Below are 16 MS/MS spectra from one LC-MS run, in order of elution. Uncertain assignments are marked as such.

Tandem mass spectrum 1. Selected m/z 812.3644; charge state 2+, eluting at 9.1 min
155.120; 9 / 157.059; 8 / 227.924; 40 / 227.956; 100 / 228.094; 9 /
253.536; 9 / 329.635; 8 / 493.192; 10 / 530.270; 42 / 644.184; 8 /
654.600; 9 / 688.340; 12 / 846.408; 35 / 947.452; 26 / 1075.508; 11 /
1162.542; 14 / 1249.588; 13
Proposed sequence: TGSESSQTGTSAPSGRN
Reliability: 90%
Modified residues: none
Precursor error: +0.6 ppm
Backbone bonds with an ion: 7 of 16
Specificity: one end was not made by the enzyme
Annotation: b3-H2O (228.094); y5 (530.270); y7 (688.340); y9 (846.408); y10 (947.452); y11 (1075.508); y12 (1162.542); y13 (1249.588)

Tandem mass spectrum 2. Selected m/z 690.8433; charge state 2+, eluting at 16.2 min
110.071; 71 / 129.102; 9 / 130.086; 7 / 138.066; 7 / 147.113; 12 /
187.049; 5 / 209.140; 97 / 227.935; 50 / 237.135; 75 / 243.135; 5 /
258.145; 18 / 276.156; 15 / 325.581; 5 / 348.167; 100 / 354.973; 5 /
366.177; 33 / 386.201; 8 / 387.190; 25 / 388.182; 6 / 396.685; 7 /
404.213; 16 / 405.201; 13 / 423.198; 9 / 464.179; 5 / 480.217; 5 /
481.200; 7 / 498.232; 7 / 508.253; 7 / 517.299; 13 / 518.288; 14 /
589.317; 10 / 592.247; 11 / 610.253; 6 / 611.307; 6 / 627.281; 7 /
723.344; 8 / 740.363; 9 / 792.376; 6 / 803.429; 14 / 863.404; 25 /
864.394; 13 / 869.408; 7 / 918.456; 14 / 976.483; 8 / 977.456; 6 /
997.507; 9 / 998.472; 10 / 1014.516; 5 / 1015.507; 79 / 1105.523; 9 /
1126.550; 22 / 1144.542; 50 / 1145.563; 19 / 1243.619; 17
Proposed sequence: HVEPNNTAIQ[+0.9840]EK
Reliability: 65%
Other contenders: HVEPN[+0.9840]NTAIQEK, 25%
Protein: Hydroxyacylglutathione hydrolase, mitochondrial (Hagh, A0A0A7HSI1)
Annotation for the leading candidate: imm. H (110.071); y1-H2O (129.102); y1-NH3 (130.086); y1 (147.113); a2 (209.140); b2 (237.135); int. IQ[+0.9840] (243.135); y2-H2O (258.145); y2 (276.156); b3-H2O (348.167); b3 (366.177); y3-H2O (387.190); b7^2+ (396.685); y3 (405.201); b8-H2O^2+ (423.198); int. PNNTA (498.232); y9^2+ (508.253); y4 (518.288); y5 (589.317); b7 (792.376); b8 (863.404); y8 (918.456); b9 (976.483); y9-H2O (997.507); y9-NH3 (998.472); y9 (1015.507); b10 (1105.523); y10-H2O (1126.550); y10 (1144.542); y11 (1243.619)

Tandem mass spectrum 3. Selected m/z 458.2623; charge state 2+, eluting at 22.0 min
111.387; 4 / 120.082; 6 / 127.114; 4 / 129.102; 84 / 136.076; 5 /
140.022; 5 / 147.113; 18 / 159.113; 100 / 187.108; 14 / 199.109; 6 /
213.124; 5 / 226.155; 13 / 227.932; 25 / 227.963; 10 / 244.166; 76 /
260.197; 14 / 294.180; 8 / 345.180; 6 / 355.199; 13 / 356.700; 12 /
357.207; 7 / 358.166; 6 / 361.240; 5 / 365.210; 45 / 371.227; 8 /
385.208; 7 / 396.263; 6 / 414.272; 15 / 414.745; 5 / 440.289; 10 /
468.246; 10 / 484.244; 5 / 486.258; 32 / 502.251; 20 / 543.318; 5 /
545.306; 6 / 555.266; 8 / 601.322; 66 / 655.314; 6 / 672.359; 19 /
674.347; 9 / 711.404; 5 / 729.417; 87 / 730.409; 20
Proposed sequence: SVKVEEPK
Reliability: 99%
Modified residues: none
Precursor error: +3.0 ppm
Backbone bonds with an ion: 7 of 7
Protein: O-acetyl-ADP-ribose deacetylase MACROD1 isoform X1 (Macrod1, A0AAX6PIA8)
Specificity: one end was not made by the enzyme
Annotation: y1-H2O (129.102); y1 (147.113); a2 (159.113); b2 (187.108); y2-H2O (226.155); y2 (244.166); y3-H2O (355.199); y6-NH3^2+ (356.700); y6^2+ (365.210); b7^2+ (385.208); b4-H2O (396.263); b4 (414.272); y7^2+ (414.745); y4-H2O (484.244); int. KVEE (486.258); y4 (502.251); b5 (543.318); y5 (601.322); b6 (672.359); y6-H2O (711.404); y6 (729.417)

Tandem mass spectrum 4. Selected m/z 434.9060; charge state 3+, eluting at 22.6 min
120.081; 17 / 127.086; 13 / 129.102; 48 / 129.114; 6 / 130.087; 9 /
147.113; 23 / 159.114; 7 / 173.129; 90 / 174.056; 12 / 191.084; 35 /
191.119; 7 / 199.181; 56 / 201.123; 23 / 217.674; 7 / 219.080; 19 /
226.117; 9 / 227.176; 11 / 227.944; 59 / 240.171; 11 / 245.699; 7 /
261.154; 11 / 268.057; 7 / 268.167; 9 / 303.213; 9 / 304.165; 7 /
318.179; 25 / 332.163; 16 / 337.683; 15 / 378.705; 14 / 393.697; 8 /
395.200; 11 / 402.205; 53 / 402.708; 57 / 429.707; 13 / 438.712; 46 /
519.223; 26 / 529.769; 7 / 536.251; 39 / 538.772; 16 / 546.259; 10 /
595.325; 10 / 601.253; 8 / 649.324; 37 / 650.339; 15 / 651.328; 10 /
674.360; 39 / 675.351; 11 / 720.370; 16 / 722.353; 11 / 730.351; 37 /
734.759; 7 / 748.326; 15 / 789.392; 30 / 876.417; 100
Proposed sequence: IISISN[+0.9840]GGQERK
Reliability: 99%
Modified residues: deamidation on N6
Precursor error: +1.7 ppm
Backbone bonds with an ion: 6 of 11
Annotation: y1-H2O (129.102); imm. R (129.114); y1-NH3 (130.087); y1 (147.113); a2 (199.181); b2 (227.176); y2 (303.213); y6^2+ (337.683); y7^2+ (395.200); y8-H2O^2+ (429.707); y8^2+ (438.712); y10-H2O^2+ (529.769); y10^2+ (538.772); y6 (674.360); y7 (789.392); y8 (876.417)

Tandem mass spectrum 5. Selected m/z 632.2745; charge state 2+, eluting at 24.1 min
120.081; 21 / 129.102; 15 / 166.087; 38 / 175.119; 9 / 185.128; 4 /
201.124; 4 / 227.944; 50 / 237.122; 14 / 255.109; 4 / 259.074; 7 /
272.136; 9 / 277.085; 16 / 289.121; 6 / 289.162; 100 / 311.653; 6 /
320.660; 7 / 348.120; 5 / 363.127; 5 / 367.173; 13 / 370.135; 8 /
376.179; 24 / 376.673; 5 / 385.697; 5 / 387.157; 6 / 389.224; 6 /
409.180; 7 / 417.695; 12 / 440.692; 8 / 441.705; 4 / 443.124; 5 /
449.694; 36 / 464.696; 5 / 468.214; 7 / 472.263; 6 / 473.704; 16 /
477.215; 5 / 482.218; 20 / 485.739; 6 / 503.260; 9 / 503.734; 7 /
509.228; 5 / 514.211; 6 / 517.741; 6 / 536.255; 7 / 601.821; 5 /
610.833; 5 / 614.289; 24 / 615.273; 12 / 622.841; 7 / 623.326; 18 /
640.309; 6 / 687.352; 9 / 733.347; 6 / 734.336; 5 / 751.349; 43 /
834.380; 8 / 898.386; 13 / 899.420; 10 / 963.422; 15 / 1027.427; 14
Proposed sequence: KLMM[+31.9898]SQM[+15.9949]EAF
Reliability: 45%
Other contenders: KLM[+31.9898]MSQM[+15.9949]EAF, 45%
Annotation for the leading candidate: imm. F (120.081); y1 (166.087); y2 (237.122); b6-H2O^2+ (367.173); b6^2+ (376.179); b7-H2O^2+ (440.692); b7^2+ (449.694); b8^2+ (514.211); b4 (536.255); b6-H2O (733.347); b6 (751.349); b7 (898.386); b8 (1027.427)

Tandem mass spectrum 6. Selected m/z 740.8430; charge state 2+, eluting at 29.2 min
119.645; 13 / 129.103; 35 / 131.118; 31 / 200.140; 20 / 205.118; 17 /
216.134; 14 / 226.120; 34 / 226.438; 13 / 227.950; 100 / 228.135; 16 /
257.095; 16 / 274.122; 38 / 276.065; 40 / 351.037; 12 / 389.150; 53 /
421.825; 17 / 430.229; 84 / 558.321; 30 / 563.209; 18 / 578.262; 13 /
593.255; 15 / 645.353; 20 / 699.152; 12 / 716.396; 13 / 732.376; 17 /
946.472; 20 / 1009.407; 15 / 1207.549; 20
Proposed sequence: IC[+57.0215]DFDNASKPQSV
Reliability: 99%
Modified residues: carbamidomethylation on C2
Precursor error: +3.4 ppm
Backbone bonds with an ion: 7 of 12
Specificity: one end was not made by the enzyme
Annotation: y2 (205.118); b2 (274.122); b3 (389.150); y4 (430.229); y5 (558.321); y6 (645.353); y7 (716.396); y11 (1207.549)

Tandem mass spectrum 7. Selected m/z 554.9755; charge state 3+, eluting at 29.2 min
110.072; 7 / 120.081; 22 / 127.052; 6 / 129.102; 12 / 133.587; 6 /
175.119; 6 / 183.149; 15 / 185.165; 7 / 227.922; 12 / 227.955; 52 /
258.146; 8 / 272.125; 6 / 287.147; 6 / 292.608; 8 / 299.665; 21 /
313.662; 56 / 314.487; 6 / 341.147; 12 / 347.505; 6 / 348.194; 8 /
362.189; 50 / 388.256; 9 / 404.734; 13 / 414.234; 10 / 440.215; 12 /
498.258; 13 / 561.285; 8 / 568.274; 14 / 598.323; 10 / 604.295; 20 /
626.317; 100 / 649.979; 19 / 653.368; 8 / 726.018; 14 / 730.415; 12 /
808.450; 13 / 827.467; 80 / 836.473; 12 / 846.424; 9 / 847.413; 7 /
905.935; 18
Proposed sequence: FRHGQPLPNEVQLK
Reliability: 90%
Modified residues: none
Precursor error: +2.7 ppm
Backbone bonds with an ion: 6 of 13
Protein: Ornithine transcarbamylase, mitochondrial (OTC, G5BMQ9)
Specificity: one end was not made by the enzyme
Annotation: imm. H (110.072); imm. F (120.081); y1-H2O (129.102); b2-NH3 (287.147); b5^2+ (313.662); int. PNE (341.147); b6^2+ (362.189); y3 (388.256); y7^2+ (414.234); int. PNEV (440.215); b4 (498.258); int. PNEVQ (568.274); a5 (598.323); b5 (626.317); y6 (730.415); y7 (827.467)

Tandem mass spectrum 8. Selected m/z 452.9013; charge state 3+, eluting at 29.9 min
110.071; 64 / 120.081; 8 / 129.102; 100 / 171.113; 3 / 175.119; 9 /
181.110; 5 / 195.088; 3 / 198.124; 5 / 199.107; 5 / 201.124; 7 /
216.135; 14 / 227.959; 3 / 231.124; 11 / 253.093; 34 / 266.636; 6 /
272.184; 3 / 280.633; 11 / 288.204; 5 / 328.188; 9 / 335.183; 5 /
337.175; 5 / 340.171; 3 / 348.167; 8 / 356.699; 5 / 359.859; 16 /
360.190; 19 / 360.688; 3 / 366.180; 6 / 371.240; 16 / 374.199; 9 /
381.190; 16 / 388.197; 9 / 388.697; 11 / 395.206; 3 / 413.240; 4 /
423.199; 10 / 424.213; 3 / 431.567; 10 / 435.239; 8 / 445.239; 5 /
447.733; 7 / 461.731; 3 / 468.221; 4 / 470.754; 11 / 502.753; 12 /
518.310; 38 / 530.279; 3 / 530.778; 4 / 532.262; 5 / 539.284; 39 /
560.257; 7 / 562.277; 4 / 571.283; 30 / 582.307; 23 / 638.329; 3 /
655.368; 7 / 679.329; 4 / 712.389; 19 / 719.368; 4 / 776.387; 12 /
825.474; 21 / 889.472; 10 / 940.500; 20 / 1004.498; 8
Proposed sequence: SKHDLGHFM[+15.9949]LR
Reliability: 98%
Modified residues: oxidation on M9
Precursor error: +3.9 ppm
Backbone bonds with an ion: 9 of 10
Specificity: one end was not made by the enzyme
Annotation: imm. H (110.071); imm. F (120.081); y1 (175.119); b2-H2O (198.124); b2-NH3 (199.107); b2 (216.135); y2 (288.204); y5-CH4SO^2+ (328.188); b3-H2O (335.183); y6-CH4SO^2+ (356.699); y5^2+ (360.190); int. HDL (366.180); y3-CH4SO (371.240); y9^3+ (381.190); b7^2+ (388.197); y6^2+ (388.697); y7-CH4SO^2+ (413.240); int. HDLG (423.199); p-CH4SO^3+ (431.567); y3 (435.239); y7^2+ (445.239); b8^2+ (461.731); b4 (468.221); y8-CH4SO^2+ (470.754); y8^2+ (502.753); y4-CH4SO (518.310); y9-CH4SO^2+ (539.284); y9-H2O^2+ (562.277); y9^2+ (571.283); y4 (582.307); b6 (638.329); y5-CH4SO (655.368); y6-CH4SO (712.389); y5 (719.368); y6 (776.387); y7-CH4SO (825.474); y7 (889.472); y8-CH4SO (940.500); y8 (1004.498)

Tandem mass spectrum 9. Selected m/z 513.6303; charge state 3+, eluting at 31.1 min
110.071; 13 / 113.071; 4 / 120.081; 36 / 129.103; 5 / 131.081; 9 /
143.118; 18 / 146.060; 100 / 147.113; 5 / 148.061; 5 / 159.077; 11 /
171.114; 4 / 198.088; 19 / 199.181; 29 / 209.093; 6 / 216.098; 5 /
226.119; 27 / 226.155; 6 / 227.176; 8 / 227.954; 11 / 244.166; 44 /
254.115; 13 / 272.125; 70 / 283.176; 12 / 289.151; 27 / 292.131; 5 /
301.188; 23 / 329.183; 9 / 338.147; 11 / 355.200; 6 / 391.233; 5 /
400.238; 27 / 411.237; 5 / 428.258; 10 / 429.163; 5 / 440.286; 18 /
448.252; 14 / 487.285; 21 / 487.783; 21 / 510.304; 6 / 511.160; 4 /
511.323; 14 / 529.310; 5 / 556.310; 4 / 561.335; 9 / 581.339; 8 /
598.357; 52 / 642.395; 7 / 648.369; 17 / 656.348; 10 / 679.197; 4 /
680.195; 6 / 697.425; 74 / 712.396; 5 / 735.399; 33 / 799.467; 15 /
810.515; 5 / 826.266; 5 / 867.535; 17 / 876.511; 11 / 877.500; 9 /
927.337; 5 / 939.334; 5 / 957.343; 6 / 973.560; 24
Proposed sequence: LLAEHPPHLTPGVR with an M+2 precursor
Reliability: 90%
Modified residues: none
Backbone bonds with an ion: 7 of 13
Protein: Phosphoserine phosphatase (PSPH, G5ASS2)
Annotation: imm. H (110.071); a2 (199.181); b2 (227.176); y4-NH3 (411.237); y4 (428.258); y9^2+ (487.285); y9^2+ 13C (487.783); y5 (529.310); y6 (642.395); y13^2+ (712.396); y8 (876.511); y9 (973.560)

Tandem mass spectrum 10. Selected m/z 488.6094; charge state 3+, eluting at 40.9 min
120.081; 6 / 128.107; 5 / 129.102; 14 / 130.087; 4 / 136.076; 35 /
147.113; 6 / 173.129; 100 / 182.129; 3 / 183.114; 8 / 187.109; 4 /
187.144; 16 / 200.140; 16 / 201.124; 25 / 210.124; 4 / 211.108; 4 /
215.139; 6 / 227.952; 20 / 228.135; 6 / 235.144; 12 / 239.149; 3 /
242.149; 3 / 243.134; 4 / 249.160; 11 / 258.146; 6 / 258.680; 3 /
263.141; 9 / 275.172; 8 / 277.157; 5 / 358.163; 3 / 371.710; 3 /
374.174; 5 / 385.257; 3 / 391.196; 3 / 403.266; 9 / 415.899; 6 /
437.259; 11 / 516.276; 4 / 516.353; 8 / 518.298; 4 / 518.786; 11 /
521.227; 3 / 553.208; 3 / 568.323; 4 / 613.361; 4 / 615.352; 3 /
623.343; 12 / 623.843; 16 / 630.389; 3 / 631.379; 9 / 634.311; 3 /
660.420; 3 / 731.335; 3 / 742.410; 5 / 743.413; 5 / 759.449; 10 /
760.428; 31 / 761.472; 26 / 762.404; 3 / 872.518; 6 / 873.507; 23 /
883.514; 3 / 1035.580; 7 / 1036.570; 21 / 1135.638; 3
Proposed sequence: SLQVYLEN[+0.9840]LKQK
Reliability: 99%
Modified residues: deamidation on N8
Precursor error: +2.2 ppm
Backbone bonds with an ion: 10 of 11
Annotation: y1-H2O (129.102); y1-NH3 (130.087); imm. Y (136.076); y1 (147.113); a2 (173.129); b2-H2O (183.114); int. QV-CO (200.140); b2 (201.124); int. LE-CO (215.139); int. QV (228.135); int. VY-CO (235.144); int. LQ (242.149); int. LE (243.134); int. YL-CO (249.160); y2-NH3 (258.146); y4^2+ (258.680); int. VY (263.141); y2 (275.172); int. YL (277.157); int. LEN[+0.9840] (358.163); y6-H2O^2+ (371.710); y3-H2O (385.257); int. QVY (391.196); y3 (403.266); y7^2+ (437.259); y4 (516.353); y8^2+ (518.786); int. YLEN[+0.9840] (521.227); y9^2+ (568.323); y10-H2O^2+ (623.343); y10-NH3^2+ (623.843); y5 (631.379); y6-H2O (742.410); y6 (760.428); y7 (873.507); y8 (1036.570); y9 (1135.638)

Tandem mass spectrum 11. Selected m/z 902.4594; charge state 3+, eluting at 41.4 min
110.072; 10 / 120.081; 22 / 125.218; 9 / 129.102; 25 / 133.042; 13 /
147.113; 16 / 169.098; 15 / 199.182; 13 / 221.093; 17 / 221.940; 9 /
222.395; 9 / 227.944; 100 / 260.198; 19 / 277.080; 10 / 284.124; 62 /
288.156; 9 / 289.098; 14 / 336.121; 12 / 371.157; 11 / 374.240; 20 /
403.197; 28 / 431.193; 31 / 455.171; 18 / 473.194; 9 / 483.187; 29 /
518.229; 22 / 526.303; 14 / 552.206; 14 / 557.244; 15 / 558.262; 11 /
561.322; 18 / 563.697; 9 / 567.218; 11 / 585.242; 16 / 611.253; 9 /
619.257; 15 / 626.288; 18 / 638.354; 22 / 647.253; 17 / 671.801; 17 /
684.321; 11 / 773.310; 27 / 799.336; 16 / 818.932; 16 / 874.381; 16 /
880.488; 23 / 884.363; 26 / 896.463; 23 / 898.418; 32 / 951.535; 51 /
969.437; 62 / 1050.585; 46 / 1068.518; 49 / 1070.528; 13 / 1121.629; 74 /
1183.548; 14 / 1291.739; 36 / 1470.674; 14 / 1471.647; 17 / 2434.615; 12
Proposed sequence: ENFGHVDVAVNC[+57.0215]AGIAVANKTYNLK with an M+1 precursor
Reliability: 99%
Modified residues: carbamidomethylation on C12
Backbone bonds with an ion: 16 of 24
Protein: 3-hydroxyacyl-CoA dehydrogenase type-2 (Hsd17b10, G5BAY5)
Annotation: imm. H (110.072); imm. F (120.081); y1-H2O (129.102); imm. C(cam) (133.042); y1 (147.113); y2 (260.198); b5-H2O^2+ (284.124); int. C[+57.0215]AG (289.098); y3 (374.240); y10^2+ (561.322); b5 (585.242); y5 (638.354); b12^2+ (671.801); b6 (684.321); b7 (799.336); y15^2+ (818.932); y7 (880.488); p-NH3^3+ (896.463); b8 (898.418); y8 (951.535); b9 (969.437); y9 (1050.585); b10 (1068.518); y10 (1121.629); y12 (1291.739)

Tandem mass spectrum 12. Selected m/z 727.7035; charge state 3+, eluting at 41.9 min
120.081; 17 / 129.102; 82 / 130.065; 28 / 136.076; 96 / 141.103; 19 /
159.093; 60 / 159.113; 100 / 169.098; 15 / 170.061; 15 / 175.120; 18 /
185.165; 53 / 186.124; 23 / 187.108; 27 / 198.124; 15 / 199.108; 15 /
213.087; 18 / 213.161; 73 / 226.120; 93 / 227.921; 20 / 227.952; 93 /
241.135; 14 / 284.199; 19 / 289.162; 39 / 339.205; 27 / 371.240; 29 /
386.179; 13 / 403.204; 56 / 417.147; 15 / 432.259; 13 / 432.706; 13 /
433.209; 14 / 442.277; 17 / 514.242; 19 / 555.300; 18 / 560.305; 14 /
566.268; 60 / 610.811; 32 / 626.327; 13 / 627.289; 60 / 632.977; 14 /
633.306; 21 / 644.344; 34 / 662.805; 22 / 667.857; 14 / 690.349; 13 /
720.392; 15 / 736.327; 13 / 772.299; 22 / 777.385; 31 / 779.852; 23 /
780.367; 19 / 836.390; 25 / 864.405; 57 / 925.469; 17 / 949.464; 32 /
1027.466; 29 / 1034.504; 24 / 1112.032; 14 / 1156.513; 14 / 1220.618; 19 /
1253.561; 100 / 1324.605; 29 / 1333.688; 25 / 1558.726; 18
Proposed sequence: VLAPQISFAPEYSSEEERK with an M+1 precursor
Reliability: 99%
Modified residues: none
Backbone bonds with an ion: 13 of 18
Protein: Ribosyldihydronicotinamide dehydrogenase [quinone] (Nqo2, A0AAX6PBJ2)
Annotation: imm. F (120.081); y1-H2O (129.102); imm. Y (136.076); a2 (185.165); b2 (213.161); b3 (284.199); int. PQI (339.205); y3 (432.259); y7^2+ (432.706); y7^2+ 13C (433.209); y8^2+ (514.242); y10^2+ (627.289); int. PQISFA (644.344); y11^2+ (662.805); y5 (690.349); y12^2+ (736.327); y6 (777.385); y13^2+ (779.852); y14^2+ (836.390); y7 (864.405); y8 (1027.466); y9 (1156.513); y10 (1253.561); y11 (1324.605); y13 (1558.726)

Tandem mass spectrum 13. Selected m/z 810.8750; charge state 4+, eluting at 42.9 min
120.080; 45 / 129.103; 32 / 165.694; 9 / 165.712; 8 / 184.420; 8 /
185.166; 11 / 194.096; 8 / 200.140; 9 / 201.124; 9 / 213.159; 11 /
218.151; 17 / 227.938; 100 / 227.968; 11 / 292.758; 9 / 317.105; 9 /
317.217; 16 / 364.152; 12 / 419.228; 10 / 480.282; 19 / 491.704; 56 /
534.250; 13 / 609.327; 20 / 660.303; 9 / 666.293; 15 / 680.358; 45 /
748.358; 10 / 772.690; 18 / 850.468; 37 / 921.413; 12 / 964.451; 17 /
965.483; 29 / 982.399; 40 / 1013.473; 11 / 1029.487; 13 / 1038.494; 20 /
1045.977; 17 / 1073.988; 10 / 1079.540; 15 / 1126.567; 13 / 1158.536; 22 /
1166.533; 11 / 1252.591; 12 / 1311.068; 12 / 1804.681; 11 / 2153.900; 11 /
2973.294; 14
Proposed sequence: M[+15.9949]KNFESNDLAFSAKENFGDNN[+0.9840]GLAEYVAK
Reliability: 90%
Modified residues: oxidation on M1 and deamidation on N21
Precursor error: -0.3 ppm
Backbone bonds with an ion: 12 of 28
Annotation: imm. F (120.080); y1-H2O (129.103); y2-H2O (200.140); y2-NH3 (201.124); y2 (218.151); y3 (317.217); int. FES (364.152); int. LAFS (419.228); y4 (480.282); b8^2+ (491.704); y5 (609.327); b5 (666.293); y6 (680.358); y8 (850.468); y18^2+ (964.451); y9 (965.483); b8 (982.399); y19-NH3^2+ (1029.487); y10 (1079.540); b10 (1166.533)

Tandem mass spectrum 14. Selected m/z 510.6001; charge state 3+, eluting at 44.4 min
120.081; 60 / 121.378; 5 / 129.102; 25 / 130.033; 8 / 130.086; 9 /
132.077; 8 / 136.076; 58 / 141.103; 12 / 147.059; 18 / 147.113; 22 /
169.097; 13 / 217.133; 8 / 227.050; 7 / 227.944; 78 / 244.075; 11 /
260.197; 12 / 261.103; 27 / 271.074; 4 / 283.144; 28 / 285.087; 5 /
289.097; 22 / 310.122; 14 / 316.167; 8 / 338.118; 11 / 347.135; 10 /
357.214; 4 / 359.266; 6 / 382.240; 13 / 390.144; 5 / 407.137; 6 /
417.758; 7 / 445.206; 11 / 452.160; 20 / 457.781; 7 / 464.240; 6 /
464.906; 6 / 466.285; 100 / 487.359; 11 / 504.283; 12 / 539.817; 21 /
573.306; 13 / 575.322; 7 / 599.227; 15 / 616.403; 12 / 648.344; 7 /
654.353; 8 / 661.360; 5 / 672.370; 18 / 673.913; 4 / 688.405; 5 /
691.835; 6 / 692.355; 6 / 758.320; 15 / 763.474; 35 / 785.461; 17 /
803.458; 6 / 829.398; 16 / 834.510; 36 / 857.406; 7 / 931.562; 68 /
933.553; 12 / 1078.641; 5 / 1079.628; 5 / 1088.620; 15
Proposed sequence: NC[+71.0371]YFPAFEKVLK
Reliability: 75%
Annotation: imm. F (120.081); y1-H2O (129.102); y1-NH3 (130.086); imm. Y (136.076); int. PA-CO (141.103); y1 (147.113); int. PA (169.097); y2 (260.197); a2 (261.103); b2 (289.097); int. C[+71.0371]Y-CO (310.122); int. FPA (316.167); int. C[+71.0371]Y (338.118); int. EKV (357.214); y3 (359.266); y6^2+ (382.240); y7^2+ (417.758); int. PAFE (445.206); b3 (452.160); y8^2+ (466.285); y4 (487.359); int. FEKV (504.283); y9^2+ (539.817); int. PAFEK (573.306); b4 (599.227); y5 (616.403); int. PAFEKV (672.370); y6 (763.474); y7 (834.510); y8 (931.562); y9 (1078.641)

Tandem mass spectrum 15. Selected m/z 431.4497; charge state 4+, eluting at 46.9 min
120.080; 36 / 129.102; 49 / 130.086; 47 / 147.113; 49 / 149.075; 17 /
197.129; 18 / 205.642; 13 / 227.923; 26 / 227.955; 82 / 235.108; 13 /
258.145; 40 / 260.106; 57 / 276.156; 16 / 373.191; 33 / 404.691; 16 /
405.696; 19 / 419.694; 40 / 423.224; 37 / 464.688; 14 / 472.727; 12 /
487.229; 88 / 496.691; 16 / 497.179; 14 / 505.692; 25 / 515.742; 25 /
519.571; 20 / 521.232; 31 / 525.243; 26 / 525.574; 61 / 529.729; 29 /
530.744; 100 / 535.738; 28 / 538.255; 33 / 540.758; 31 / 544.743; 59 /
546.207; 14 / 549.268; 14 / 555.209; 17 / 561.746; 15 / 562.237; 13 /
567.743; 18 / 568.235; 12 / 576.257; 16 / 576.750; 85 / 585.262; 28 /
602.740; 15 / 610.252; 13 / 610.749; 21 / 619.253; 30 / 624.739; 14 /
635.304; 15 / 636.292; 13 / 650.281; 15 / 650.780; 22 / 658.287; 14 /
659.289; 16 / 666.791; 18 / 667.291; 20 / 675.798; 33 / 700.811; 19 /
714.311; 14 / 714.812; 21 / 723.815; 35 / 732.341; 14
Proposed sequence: no reliable match

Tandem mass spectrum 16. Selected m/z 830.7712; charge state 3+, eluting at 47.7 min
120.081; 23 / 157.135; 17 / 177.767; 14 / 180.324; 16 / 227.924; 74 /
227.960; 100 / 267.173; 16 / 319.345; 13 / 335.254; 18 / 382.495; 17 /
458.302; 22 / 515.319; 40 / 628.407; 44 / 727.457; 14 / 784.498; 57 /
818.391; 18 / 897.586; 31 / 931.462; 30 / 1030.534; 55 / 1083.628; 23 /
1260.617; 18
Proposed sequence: N[+0.9840]GVFNREIVTEM[+15.9949]GELGVLGPTIK
Reliability: 70%
Other contenders: NGVFN[+0.9840]REIVTEM[+15.9949]GELGVLGPTIK, 10%
Annotation for the leading candidate: imm. F (120.081); y4 (458.302); y5 (515.319); y6 (628.407); y8 (784.498); b7 (818.391); y9 (897.586); b8 (931.462); b9 (1030.534); y11 (1083.628); b11 (1260.617)

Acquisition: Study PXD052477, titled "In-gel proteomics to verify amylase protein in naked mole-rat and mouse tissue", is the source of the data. Species listed for the study: Mus musculus and Heterocephalus glaber. The sample: extract: in-gel tryptic digest. The proteins were cleaved with trypsin. Instrument and fragmentation method: Orbitrap Exploris 480, HCD.